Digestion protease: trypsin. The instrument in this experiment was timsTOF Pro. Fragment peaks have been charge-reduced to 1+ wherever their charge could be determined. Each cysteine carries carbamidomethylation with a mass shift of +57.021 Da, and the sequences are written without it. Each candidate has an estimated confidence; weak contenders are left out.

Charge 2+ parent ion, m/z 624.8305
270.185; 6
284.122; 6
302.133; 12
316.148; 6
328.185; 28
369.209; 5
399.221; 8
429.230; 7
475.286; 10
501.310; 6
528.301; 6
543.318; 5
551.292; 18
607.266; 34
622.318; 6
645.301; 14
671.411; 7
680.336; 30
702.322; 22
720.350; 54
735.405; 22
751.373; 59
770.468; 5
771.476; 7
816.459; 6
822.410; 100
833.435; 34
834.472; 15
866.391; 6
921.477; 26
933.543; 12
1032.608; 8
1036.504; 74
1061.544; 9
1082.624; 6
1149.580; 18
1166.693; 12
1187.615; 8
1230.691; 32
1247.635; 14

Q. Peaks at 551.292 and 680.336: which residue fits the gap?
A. Taking the difference yields 129.044, in agreement with glutamate (E), residue mass 129.043.

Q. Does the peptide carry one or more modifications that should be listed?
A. No modification to report.

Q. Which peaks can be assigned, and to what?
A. 822.410 y(7), 1036.504 y(9), 751.373 y(6), 680.336 y(5), 328.185 b(3), 921.477 y(8), 1149.580 y(10), 551.292 y(4), 399.221 int. LDVA

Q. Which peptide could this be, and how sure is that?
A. {"VLDVAAEYNVR": 0.99}

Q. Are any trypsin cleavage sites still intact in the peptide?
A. Missed cleavages: none.